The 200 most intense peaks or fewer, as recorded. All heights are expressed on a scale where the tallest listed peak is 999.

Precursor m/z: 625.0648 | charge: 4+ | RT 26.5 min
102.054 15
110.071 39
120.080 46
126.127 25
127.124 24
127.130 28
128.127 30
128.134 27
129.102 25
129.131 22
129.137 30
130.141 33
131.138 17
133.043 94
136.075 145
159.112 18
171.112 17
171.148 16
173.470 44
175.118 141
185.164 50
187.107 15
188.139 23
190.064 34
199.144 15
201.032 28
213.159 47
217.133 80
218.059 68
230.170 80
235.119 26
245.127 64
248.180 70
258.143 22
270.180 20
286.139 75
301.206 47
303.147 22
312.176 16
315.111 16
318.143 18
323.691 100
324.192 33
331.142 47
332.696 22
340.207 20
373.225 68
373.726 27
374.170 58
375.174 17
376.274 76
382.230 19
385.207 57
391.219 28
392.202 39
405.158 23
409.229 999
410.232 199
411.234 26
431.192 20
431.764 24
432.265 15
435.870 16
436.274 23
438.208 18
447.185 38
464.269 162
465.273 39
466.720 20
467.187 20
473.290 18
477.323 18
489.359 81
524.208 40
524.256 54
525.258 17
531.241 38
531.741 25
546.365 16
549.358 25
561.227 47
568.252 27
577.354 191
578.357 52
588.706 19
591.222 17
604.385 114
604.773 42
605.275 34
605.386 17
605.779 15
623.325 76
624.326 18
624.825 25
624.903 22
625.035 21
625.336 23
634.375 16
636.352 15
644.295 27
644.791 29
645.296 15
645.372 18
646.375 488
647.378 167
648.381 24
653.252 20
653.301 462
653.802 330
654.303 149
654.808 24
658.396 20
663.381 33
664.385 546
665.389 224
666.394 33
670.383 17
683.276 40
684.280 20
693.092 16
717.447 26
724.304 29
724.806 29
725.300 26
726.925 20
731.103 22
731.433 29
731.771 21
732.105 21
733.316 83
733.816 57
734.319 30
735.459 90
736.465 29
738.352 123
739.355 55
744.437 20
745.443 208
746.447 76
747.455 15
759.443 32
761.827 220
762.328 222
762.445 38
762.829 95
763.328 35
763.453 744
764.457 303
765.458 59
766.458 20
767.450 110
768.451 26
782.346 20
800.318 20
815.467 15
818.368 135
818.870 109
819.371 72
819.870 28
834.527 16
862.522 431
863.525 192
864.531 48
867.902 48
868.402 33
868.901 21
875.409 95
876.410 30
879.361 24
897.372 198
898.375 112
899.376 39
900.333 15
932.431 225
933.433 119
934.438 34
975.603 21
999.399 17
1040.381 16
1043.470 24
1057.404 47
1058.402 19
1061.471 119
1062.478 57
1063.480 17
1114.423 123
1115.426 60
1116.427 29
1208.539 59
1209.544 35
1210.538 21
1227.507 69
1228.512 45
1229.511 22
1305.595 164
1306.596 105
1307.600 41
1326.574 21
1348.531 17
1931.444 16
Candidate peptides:
1) (+229.16)-AYISVVLGC(+57.02)PFEGHDVDPHR (99%)
Calculated monoisotopic mass: 2496.2423 Da
Share of listed intensity explained: 80%
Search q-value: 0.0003
Protein match: hydroxymethylglutaryl-CoA lyase (CTHT_0015700, G0S221)
Protein's organism: Chaetomium thermophilum
Neutral mass: 2496.230 Da
Peak identities:
- 102.054: imm(E)
- 110.071: imm(H)
- 120.080: imm(F)
- 126.127: tag reporter
- 127.124: tag reporter
- 127.130: tag reporter
- 128.127: tag reporter
- 128.134: tag reporter
- 129.131: tag reporter
- 129.137: tag reporter
- 130.141: tag reporter
- 131.138: tag reporter
- 133.043: imm(C(cam))
- 136.075: imm(Y)
- 159.112: internal-SV-CO
- 171.112: internal-LG
- 171.148: internal-VV-CO
- 175.118: y1
- 185.164: internal-VL-CO
- 187.107: internal-SV
- 190.064: internal-GC(+57.02)-CO
- 199.144: internal-VV
- 213.159: internal-VL
- 217.133: internal-PF-CO
- 218.059: internal-GC(+57.02)
- 230.170: intact tag
- 235.119: internal-PH
- 245.127: internal-PF
- 270.180: internal-VLG
- 301.206: b1
- 312.176: y2
- 315.111: internal-GC(+57.02)P
- 331.142: internal-LGC(+57.02)
- 374.170: internal-PFE
- 375.174: internal-PFE isotope
- 391.219: y3-H2O
- 392.202: y3-NH3
- 405.158: internal-C(+57.02)PF
- 409.229: y3
- 410.232: y3 isotope
- 411.234: y3 2nd isotope
- 431.192: internal-PFEG
- 435.870: y11^3+
- 436.274: a2
- 438.208: y7^2+
- 464.269: b2
- 465.273: b2 isotope
- 466.720: y8^2+
- 467.187: internal-HDVD
- 524.256: y4
- 525.258: y4 isotope
- 531.241: y9^2+
- 531.741: y9^2+ isotope
- 549.358: a3
- 568.252: internal-PFEGH
- 577.354: b3
- 578.357: b3 isotope
- 604.773: y10^2+
- 605.275: y10^2+ isotope
- 605.779: y10^2+ 2nd isotope
- 623.325: y5
- 624.326: y5 isotope
- 644.295: y11-H2O^2+
- 644.791: y11-NH3^2+
- 645.296: y11-NH3^2+ isotope
- 646.375: b4-H2O
- 647.378: b4-H2O isotope
- 648.381: b4-H2O 2nd isotope
- 653.301: y11^2+
- 653.802: y11^2+ isotope
- 654.303: y11^2+ 2nd isotope
- 654.808: y11^2+ 3rd isotope
- 664.385: b4
- 665.389: b4 isotope
- 666.394: b4 2nd isotope
- 683.276: internal-PFEGHD
- 684.280: internal-PFEGHD isotope
- 724.304: y12-H2O^2+
- 724.806: y12-NH3^2+
- 733.316: y12^2+
- 733.816: y12^2+ isotope
- 734.319: y12^2+ 2nd isotope
- 735.459: a5
- 736.465: a5 isotope
- 738.352: y6
- 739.355: y6 isotope
- 745.443: b5-H2O
- 746.447: b5-H2O isotope
- 747.455: b5-H2O 2nd isotope
- 761.827: y13^2+
- 762.328: y13^2+ isotope
- 762.829: y13^2+ 2nd isotope
- 763.328: y13^2+ 3rd isotope
- 763.453: b5
- 764.457: b5 isotope
- 765.458: b5 2nd isotope
- 766.458: b5 3rd isotope
- 818.368: y14^2+
- 818.870: y14^2+ isotope
- 819.371: y14^2+ 2nd isotope
- 819.870: y14^2+ 3rd isotope
- 834.527: a6
- 862.522: b6
- 863.525: b6 isotope
- 864.531: b6 2nd isotope
- 867.902: y15^2+
- 868.402: y15^2+ isotope
- 868.901: y15^2+ 2nd isotope
- 875.409: y7
- 876.410: y7 isotope
- 932.431: y8
- 933.433: y8 isotope
- 934.438: y8 2nd isotope
- 975.603: b7
- 1043.470: y9-H2O
- 1061.471: y9
- 1062.478: y9 isotope
- 1063.480: y9 2nd isotope
- 1208.539: y10
- 1209.544: y10 isotope
- 1210.538: y10 2nd isotope
- 1305.595: y11
- 1306.596: y11 isotope
- 1307.600: y11 2nd isotope

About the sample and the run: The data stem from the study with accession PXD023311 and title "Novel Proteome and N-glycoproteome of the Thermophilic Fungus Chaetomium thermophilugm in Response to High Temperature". This sample is of Thermochaetoides thermophila origin. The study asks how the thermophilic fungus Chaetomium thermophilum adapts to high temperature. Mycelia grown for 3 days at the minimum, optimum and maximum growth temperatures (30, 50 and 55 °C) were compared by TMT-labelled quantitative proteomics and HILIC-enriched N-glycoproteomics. Recorded for this sample: strain: CGMCC 3.17990; material: mycelium; medium: CCM medium; time: 3 days growth; temperature: 30, 50 and 55 °C mixed in one TMT set; fraction: 7. Proteolysis was carried out with trypsin. Setup: Q Exactive Plus, HCD.